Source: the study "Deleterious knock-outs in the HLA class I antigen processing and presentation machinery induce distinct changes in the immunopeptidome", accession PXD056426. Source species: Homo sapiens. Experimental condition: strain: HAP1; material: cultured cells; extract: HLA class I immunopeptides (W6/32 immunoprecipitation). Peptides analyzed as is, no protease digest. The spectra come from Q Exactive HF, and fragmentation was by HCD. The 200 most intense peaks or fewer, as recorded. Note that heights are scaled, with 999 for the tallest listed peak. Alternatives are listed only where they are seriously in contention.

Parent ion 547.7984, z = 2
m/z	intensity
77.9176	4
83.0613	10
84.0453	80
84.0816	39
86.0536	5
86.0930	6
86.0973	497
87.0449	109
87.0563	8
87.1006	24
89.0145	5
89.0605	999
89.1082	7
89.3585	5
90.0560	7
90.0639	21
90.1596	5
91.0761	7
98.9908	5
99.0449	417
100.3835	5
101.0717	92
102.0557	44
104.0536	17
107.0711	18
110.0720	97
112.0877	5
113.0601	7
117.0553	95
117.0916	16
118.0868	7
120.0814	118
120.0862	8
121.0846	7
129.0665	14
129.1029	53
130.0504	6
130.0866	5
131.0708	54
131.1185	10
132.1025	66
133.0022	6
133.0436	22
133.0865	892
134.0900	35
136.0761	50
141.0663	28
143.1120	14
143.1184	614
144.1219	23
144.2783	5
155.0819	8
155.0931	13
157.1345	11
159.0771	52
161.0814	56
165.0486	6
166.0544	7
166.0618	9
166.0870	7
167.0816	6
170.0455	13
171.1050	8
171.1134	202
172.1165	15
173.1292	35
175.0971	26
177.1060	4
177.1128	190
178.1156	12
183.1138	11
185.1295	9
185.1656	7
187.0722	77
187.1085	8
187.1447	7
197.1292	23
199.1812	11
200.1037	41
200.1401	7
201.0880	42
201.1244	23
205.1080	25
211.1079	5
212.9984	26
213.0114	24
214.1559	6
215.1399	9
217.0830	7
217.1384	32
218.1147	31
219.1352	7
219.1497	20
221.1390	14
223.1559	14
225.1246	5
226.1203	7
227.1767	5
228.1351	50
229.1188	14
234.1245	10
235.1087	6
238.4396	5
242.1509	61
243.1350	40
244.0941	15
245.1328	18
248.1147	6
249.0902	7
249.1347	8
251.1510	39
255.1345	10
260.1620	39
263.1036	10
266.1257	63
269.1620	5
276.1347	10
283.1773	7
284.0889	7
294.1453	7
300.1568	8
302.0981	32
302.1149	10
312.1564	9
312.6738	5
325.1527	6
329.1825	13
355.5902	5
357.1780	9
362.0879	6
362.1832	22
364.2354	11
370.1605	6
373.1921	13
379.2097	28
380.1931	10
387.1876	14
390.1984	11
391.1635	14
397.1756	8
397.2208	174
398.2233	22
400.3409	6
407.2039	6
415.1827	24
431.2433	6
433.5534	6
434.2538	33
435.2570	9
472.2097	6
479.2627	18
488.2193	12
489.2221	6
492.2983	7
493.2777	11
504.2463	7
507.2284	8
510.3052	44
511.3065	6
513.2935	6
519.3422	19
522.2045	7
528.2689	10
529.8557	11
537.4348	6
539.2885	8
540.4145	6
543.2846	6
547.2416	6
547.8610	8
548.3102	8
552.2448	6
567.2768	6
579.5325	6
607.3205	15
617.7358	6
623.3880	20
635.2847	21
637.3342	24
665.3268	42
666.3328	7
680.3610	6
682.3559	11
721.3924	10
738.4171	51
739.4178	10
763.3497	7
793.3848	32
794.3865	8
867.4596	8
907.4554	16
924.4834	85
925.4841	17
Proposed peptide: GLGEDIIHQL, probability 99%
Modifications: none; Molecular formula: C48H79N13O16; Calculated monoisotopic mass: 1093.5768 Da; Intensity explained: 35%; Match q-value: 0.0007; Taxon: Homo sapiens
Fragment ions: 84.0453 -> E-H2O immonium | 86.0973 -> L/I immonium | 87.1006 -> L/I immonium 13C | 101.0717 -> Q immonium | 102.0557 -> E immonium | 110.0720 -> H immonium | 132.1025 -> y1 | 143.1184 -> a2 | 144.1219 -> a2 13C | 171.1134 -> b2 | 172.1165 -> b2 13C | 200.1401 -> a3 | 228.1351 -> b3 | 242.1509 -> y2-H2O | 243.1350 -> y2-NH3 | 260.1620 -> y2 | 284.0889 -> int GED-H2O | 300.1568 -> int LGE | 302.0981 -> int GED | 329.1825 -> a4 | 357.1780 -> b4 | 364.2354 -> int IIH | 379.2097 -> y3-H2O | 380.1931 -> y3-NH3 | 397.2208 -> y3 | 398.2233 -> y3 13C | 415.1827 -> int LGED | 472.2097 -> b5 | 479.2627 -> int DIIH | 492.2983 -> y4-H2O | 493.2777 -> y4-NH3 | 510.3052 -> y4 | 511.3065 -> y4 13C | 539.2885 -> prec-NH3(2+) | 567.2768 -> b6-H2O | 623.3880 -> y5 | 680.3610 -> b7-H2O | 721.3924 -> y6-NH3 | 738.4171 -> y6 | 739.4178 -> y6 13C | 867.4596 -> y7 | 907.4554 -> y8-NH3 | 924.4834 -> y8 | 925.4841 -> y8 13C